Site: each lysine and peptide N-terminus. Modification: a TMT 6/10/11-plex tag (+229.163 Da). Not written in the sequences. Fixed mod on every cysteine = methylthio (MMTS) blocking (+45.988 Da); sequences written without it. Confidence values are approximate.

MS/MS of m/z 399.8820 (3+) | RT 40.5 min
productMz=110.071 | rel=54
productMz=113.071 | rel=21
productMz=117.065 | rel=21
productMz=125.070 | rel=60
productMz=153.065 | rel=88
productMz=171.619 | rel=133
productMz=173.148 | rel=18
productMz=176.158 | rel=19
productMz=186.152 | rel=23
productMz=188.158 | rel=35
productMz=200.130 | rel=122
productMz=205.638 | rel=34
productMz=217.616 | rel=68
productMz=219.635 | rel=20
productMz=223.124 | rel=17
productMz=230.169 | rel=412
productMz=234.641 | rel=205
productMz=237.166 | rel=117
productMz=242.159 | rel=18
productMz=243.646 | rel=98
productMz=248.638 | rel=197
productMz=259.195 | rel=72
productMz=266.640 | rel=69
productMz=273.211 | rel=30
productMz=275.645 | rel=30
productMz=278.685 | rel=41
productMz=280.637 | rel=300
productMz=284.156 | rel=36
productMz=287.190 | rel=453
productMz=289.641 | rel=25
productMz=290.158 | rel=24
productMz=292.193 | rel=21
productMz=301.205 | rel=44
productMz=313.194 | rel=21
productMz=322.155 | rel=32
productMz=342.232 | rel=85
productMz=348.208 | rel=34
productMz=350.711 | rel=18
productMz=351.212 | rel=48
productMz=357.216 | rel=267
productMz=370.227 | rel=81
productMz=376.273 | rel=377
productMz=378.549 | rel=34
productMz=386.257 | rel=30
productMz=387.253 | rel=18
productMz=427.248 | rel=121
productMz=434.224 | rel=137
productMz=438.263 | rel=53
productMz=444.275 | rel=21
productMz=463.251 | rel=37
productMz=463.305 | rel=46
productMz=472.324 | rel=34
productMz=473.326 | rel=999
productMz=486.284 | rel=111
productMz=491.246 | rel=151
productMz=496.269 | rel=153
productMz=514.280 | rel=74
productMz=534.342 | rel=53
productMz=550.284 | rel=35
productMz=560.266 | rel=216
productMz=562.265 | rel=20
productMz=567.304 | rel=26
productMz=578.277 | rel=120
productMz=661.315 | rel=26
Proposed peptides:
  GM(+15.99)GSM(+15.99)PK [0.99]
Modifications: oxidation on M2 and oxidation on M5 | Formula: C44[13C]8H90N10[15N]2O15S2 | Theoretical neutral mass: 1196.6299 Da | Backbone bonds with an ion: 6 of 6 | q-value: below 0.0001 | Order not fixed by the main ion series: none
Peak annotations:
230.169,intact tag
237.166,y2++
259.195,a1
287.190,b1
370.227,b2-CH4SO
376.273,y1
378.549,precursor-CH4SO+++
427.248,b3-CH4SO
434.224,b2
463.251,a3
473.326,y2
491.246,b3
514.280,b4-CH4SO
550.284,a4
560.266,b4-H2O
578.277,b4
661.315,b5-CH4SO

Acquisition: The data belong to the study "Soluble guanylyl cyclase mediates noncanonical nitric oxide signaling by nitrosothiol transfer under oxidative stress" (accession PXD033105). The study's record names Mus musculus and Rattus norvegicus. Cleavage enzyme: trypsin. The data come from Q Exactive HF.